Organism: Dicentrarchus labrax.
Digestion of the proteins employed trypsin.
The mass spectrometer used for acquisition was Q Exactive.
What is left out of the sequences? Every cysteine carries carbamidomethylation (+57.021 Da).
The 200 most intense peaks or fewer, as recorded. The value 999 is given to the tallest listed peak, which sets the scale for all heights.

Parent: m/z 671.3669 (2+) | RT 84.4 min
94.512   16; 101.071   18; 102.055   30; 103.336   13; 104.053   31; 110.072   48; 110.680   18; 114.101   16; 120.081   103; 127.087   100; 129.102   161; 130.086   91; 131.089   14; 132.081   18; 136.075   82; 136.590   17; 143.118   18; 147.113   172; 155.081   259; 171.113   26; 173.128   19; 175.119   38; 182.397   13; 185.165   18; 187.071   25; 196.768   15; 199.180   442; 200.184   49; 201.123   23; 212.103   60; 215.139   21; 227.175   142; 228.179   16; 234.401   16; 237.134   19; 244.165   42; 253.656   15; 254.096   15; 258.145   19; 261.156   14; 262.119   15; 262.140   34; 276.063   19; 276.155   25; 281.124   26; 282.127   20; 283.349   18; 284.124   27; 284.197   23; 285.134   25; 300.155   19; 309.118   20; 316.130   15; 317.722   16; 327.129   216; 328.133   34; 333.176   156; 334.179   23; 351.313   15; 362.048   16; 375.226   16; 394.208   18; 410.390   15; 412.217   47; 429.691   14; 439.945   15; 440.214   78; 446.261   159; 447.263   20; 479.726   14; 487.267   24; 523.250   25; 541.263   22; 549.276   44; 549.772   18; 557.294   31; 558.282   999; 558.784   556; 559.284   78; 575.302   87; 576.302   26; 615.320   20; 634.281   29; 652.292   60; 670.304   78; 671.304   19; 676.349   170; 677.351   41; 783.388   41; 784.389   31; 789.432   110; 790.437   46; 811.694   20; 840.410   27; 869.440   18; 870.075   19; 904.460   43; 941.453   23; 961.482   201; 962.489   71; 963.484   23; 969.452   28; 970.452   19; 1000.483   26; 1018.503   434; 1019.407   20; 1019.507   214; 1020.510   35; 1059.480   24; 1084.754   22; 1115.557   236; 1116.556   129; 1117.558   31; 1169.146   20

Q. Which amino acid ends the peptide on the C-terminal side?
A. It is lysine (K).

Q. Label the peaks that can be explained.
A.
ion	m/z
y11++	558.282
y11++ isotope	558.784
a2+	199.180
y10+	1018.503
int PG	155.081
y11+	1115.557
int PGGD	327.129
y10+ isotope	1019.507
y9+	961.482
y1+	147.113
y6+	676.349
y1-H2O+	129.102
y4+	446.261
y3+	333.176
b2+	227.175
y11+ isotope	1116.556
y7+	789.432
int PG-CO	127.087
y1-NH3+	130.086
y5+	575.302
int PGGDL	440.214
y11++ 2nd isotope	559.284
y9+ isotope	962.489
int PGG	212.103
a2+ isotope	200.184
y7+ isotope	790.437
y11-H2O++	549.276
y8+	904.460
y6+ isotope	677.351
y10+ 2nd isotope	1020.510
int PGGD isotope	328.133
y5-H2O+	557.294
y11+ 2nd isotope	1117.558
imm E	102.055
int IG	171.113
y5+ isotope	576.302
y10-H2O+	1000.483
int GE	187.071
y2+	276.155
y3+ isotope	334.179
int PGGDLT	541.263
int LT	215.139
y4+ isotope	447.263
int EIG	300.155
y2-H2O+	258.145
int IG-CO	143.118
b2+ isotope	228.179
y1-NH3+ isotope	131.089

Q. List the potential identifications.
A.
1. LLPGGDLTEIGEK	0.99

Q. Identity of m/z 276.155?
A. The annotation at m/z 276.155 is y2+, which stands for the last 2 residues (EK), charge 1+.

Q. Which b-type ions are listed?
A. b2.

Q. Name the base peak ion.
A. m/z 558.282: y11++, the last 11 residues (PGGDLTEIGEK), charge 2+.

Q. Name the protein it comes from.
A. Canalicular multispecific organic anion transporter 1 (abcc2, A0A8P4K7F6), residues 793 to 805.